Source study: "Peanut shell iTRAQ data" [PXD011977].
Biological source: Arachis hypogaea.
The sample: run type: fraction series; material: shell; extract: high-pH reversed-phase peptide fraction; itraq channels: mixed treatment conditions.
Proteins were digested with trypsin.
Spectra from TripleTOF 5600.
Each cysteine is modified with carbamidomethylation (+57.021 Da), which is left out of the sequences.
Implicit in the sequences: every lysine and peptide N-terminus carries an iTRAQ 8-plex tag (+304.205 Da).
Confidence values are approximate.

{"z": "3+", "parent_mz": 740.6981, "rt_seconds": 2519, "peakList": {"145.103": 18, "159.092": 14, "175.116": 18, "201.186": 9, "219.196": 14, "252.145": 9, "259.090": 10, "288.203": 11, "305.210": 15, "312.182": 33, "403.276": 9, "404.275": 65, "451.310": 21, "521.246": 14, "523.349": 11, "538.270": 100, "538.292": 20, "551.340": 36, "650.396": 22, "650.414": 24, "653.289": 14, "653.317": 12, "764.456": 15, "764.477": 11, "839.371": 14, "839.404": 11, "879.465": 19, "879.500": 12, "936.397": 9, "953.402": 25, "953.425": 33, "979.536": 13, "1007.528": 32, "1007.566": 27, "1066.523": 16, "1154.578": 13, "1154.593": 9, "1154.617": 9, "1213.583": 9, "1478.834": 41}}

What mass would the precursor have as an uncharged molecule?
A neutral mass of 2219.072 Da follows from (m/z − 1.00728) × 3.

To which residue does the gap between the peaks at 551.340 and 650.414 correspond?
Gap: 99.074 | Match: valine (V) | Residue mass: 99.068

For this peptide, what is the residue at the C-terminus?
Arginine, written R.

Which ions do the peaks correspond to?
175.116 y(1) +R, 312.182 y(2) +H, 538.270 y(4) +PE, 653.289 y(5) +D, 839.371 y(6) +W, 953.425 y(7) +N, 1066.523 y(8) +L, 1213.583 y(9) +F, 404.275 b(1) +V, 551.340 b(2) +F, 650.414 b(3) +V, 764.456 b(4) +N, 879.500 b(5) +D, 1007.528 b(6) +Q, 1154.617 b(7) +F, 521.246 y(4)-NH3, 936.397 y(7)-NH3, 523.349 a(2), 159.092 imm(W), 305.210 intact tag

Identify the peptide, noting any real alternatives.
1) VFVNDQFLNWDPEHR: 99%

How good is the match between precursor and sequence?
Using the theoretical m/z of 740.7095, one obtains an error of -15.4 ppm.

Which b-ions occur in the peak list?
b1, b2, b3, b4, b5, b6 and b7.